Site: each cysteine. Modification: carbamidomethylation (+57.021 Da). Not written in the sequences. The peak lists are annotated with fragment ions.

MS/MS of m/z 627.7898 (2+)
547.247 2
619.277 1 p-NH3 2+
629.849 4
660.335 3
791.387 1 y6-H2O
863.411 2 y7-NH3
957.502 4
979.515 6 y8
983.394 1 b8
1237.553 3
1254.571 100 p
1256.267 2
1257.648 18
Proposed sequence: CDVAMSYRPR
ID confidence: 0.60
Other candidates: another sequence or form (confidence 0.40)
Precursor neutral mass: 1253.565 Da

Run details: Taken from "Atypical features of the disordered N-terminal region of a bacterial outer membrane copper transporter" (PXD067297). The sample originates from Caulobacter vibrioides NA1000. Sample conditions: strain: NA1000; medium: PYE. The protein sample was treated with trypsin for digestion. For these measurements the instrument was timsTOF Pro.